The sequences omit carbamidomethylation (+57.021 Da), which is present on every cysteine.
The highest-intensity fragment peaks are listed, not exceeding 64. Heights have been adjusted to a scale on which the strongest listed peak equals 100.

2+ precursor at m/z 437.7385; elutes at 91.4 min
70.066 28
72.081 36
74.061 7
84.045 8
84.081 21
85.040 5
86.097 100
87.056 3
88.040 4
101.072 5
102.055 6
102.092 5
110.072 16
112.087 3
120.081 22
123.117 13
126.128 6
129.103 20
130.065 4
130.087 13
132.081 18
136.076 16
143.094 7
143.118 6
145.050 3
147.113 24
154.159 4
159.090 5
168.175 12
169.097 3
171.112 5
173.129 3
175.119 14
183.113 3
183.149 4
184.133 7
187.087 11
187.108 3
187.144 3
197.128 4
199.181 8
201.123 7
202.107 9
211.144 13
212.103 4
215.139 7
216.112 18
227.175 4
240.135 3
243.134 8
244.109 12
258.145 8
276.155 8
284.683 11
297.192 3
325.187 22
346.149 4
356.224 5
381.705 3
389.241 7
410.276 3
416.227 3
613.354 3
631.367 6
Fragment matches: 147.113 y1 +K; 276.155 y2 +E; 389.241 y3 +L; 631.367 y5 +EI; 244.109 b2 +GW; 129.103 y1-H2O; 130.087 y1-NH3; 258.145 y2-H2O; 613.354 y5-H2O; 216.112 a2; 84.045 immonium E-H2O; 84.081 immonium K-NH3; 86.097 immonium L/I; 102.055 immonium E; 159.090 immonium W
Suggested sequence: GWEILEK (0.85); alternatively something else (0.15)
PTMs: none; Precursor mass error: +3.2 ppm; Share of listed intensity explained: 39%; Bonds covered: 4 of 6; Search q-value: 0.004; Organism: Caenorhabditis elegans; Precursor neutral mass: 873.462 Da; Order taken from the database: G1-W2, E3-I4

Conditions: The study's record names Caenorhabditis elegans and Homo sapiens. Peptides were produced with trypsin as the protease. For these measurements the instrument was Q Exactive HF and fragmentation was done by HCD.